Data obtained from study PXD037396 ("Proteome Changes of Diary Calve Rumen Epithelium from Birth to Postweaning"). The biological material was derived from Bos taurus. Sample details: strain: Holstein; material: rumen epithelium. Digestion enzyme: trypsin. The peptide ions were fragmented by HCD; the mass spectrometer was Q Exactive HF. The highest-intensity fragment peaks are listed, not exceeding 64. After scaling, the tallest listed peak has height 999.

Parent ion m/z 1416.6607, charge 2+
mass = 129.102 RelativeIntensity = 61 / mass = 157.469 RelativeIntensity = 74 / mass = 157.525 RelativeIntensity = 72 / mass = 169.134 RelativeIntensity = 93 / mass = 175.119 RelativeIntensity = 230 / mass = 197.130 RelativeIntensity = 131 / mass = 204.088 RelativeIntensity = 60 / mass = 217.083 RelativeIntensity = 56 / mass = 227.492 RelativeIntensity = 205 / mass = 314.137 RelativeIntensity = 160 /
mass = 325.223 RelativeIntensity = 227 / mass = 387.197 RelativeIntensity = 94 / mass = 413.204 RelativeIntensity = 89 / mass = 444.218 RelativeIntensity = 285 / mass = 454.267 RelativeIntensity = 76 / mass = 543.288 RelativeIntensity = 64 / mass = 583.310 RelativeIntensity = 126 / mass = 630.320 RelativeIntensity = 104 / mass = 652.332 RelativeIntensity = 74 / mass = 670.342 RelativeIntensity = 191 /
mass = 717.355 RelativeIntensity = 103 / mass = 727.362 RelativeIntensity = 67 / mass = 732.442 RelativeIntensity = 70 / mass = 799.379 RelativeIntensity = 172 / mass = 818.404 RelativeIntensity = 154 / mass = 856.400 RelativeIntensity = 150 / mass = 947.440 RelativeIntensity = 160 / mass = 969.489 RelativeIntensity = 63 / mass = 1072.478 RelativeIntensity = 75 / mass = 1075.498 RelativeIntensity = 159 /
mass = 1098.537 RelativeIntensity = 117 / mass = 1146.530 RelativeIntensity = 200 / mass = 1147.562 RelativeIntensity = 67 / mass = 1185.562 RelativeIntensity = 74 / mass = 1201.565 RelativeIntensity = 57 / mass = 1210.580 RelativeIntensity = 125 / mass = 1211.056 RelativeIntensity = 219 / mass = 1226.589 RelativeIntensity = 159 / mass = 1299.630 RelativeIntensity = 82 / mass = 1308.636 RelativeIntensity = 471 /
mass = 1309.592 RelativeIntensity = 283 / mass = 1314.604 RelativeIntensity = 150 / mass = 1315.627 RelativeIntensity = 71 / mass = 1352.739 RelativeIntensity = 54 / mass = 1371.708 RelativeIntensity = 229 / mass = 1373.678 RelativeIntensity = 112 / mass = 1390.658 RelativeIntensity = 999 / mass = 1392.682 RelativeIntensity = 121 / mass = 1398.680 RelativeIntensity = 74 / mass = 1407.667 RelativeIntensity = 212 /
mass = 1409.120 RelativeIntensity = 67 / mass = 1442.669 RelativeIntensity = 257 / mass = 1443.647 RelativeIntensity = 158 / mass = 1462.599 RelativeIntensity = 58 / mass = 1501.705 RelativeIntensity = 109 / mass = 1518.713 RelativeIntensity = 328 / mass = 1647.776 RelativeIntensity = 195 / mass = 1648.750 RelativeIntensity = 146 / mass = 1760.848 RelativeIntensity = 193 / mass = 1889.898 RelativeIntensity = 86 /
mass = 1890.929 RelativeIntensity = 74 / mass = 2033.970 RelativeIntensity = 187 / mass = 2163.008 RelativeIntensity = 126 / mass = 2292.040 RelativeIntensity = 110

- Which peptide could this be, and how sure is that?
  SEPVKEEGSELEQPFAQETSSVGPDR 99%

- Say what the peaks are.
  m/z 1390.658: y13+
m/z 1308.636: y24++
m/z 1518.713: y14+
m/z 444.218: y4+
m/z 1442.669: b13+
m/z 175.119: y1+
m/z 325.223: int PVK
m/z 1407.667: prec-H2O++
m/z 1146.530: y11+
m/z 1647.776: y15+
m/z 1760.848: y16+
m/z 670.342: b6+
m/z 2033.970: y19+
m/z 799.379: b7+
m/z 314.137: b3+
m/z 947.440: y9+
m/z 1075.498: y10+
m/z 818.404: y8+
m/z 856.400: b8+
m/z 1314.604: b12+
m/z 197.130: int PV
m/z 583.310: int PVKEE
m/z 2163.008: y20+
m/z 1210.580: y22++
m/z 2292.040: y21+
m/z 1501.705: y14-NH3+
m/z 630.320: y6+
m/z 717.355: y7+
m/z 387.197: y3+
m/z 169.134: int PV-CO
m/z 413.204: b4+
m/z 1889.898: y17+
m/z 1299.630: y24-H2O++
m/z 454.267: int EPVK
m/z 1072.478: b10+
m/z 1185.562: b11+
m/z 652.332: b6-H2O+
m/z 543.288: y5+
m/z 1201.565: y22-H2O++
m/z 217.083: b2+

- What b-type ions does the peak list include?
  b2, b3, b4, b6, b7, b8, b10, b11, b12 and b13.

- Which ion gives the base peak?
  It is y13+ at m/z 1390.658: the last 13 residues (PFAQETSSVGPDR), charge 1+.